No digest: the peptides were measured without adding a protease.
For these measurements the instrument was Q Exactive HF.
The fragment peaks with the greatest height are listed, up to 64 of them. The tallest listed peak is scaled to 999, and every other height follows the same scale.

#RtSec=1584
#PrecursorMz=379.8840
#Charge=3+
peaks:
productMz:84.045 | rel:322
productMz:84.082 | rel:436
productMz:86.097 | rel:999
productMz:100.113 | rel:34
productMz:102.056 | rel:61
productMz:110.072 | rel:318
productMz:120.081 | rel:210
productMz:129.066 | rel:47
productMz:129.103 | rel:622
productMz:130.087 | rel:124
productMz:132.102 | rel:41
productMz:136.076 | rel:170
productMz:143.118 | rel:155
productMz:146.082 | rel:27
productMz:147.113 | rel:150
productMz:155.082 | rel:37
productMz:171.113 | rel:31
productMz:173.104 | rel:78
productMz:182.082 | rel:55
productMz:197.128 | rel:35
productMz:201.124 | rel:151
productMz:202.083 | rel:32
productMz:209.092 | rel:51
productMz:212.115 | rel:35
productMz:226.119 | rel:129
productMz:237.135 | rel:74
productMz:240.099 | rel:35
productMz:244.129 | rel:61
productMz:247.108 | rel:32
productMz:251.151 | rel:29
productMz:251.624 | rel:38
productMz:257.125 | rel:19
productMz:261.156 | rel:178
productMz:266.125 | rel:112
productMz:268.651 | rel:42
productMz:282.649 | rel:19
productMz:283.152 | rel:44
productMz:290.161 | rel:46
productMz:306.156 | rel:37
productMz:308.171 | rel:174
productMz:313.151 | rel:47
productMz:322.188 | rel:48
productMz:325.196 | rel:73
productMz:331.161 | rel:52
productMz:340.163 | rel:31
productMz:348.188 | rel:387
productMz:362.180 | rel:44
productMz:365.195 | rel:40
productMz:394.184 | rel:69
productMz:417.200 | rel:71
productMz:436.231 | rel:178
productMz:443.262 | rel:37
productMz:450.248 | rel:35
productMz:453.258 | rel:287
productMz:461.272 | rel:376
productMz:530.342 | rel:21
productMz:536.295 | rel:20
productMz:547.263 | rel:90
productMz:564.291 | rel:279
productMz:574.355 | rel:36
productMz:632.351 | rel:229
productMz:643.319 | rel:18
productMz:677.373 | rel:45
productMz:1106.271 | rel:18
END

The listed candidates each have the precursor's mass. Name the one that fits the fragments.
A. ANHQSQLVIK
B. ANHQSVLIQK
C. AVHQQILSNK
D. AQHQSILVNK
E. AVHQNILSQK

Option: C; peptide: AVHQQILSNK. Matched fragment ions of the b and y series: 1 for A, 1 for B, 11 for C, 2 for D and 4 for E.

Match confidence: very high
Fragment assignments:
  86.10 imm. L/I
  129.10 y1-18
  84.08 imm. K-17
  348.19 y3
  461.27 y4
  84.05 imm. Q-17
  110.07 imm. H
  564.29 b5
  261.16 y2
  436.23 b4
  308.17 b3
  143.12 a2
  201.12 internal LS
  147.11 y1
  130.09 y1-17
  266.13 internal HQ
  547.26 b5-17
  237.14 internal VH
  394.18 internal HQQ
  244.13 y2-17
  331.16 y3-17
  290.16 b3-18
  677.37 b6
  365.20 internal VHQ
  443.26 y4-18
  574.36 y5
  202.08 internal SN
  171.11 b2
  536.30 a5
  282.65 b5^2
  257.13 internal QQ